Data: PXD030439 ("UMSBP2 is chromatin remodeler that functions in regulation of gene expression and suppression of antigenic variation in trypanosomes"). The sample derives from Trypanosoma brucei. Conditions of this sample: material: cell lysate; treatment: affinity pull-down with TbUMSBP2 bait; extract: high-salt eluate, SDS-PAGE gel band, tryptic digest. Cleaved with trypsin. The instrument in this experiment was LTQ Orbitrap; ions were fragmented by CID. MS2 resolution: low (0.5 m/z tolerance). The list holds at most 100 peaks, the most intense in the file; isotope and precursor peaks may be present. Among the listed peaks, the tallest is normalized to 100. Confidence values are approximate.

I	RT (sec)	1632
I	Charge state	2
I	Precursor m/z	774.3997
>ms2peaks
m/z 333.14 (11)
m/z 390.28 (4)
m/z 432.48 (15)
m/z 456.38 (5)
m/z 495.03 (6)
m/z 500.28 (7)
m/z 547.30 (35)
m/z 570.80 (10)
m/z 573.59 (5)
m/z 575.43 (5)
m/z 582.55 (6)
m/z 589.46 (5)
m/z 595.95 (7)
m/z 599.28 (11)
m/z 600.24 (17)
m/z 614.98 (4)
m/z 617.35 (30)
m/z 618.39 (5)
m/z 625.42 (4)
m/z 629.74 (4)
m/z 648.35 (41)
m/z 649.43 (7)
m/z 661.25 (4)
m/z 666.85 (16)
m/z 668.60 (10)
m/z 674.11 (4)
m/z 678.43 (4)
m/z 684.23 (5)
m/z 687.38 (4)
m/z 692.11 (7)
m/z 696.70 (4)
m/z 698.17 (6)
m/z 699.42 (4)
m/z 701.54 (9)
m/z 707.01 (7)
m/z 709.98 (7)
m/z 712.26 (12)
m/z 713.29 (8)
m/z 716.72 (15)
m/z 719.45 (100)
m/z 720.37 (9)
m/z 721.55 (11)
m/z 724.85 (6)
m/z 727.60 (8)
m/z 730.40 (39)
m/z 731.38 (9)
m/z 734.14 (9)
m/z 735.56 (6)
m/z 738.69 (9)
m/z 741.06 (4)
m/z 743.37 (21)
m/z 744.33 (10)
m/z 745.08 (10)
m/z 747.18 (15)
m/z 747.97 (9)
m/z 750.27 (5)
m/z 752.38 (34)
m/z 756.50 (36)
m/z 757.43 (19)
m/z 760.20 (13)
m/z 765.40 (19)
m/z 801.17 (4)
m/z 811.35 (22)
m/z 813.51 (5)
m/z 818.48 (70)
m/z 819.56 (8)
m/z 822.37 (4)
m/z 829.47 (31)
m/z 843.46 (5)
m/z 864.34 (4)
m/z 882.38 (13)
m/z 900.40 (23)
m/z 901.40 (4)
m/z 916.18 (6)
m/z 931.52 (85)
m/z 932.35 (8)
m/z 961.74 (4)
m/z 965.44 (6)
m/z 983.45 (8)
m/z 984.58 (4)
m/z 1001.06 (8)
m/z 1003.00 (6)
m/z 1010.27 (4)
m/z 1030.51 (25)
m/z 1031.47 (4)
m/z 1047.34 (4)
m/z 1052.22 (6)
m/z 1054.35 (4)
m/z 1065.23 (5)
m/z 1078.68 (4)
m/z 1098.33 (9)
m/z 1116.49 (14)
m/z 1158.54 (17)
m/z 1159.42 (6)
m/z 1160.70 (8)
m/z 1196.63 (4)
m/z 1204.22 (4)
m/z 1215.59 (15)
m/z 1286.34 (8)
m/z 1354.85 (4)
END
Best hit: SGAC[+71.0371]QVLVATDVASR
Confidence in the match: 75%
Observed mass: 1546.785 Da
Annotation:
333.14 y3
390.28 b4
500.28 b5-H2O
547.30 y5
599.28 b6-H2O
600.24 b6-NH3
617.35 b6
618.39 b6 13C
648.35 y6
649.43 y6 13C
666.85 y12(2+)
719.45 y7
720.37 y7 13C
730.40 b7
731.38 b7 13C
765.40 prec-H2O(2+)
811.35 b8-H2O
818.48 y8
819.56 y8 13C
829.47 b8
882.38 b9-H2O
900.40 b9
901.40 b9 13C
931.52 y9
932.35 y9 13C
983.45 b10-H2O
1030.51 y10
1031.47 y10 13C
1116.49 b11
1158.54 y11
1159.42 y11 13C
1215.59 b12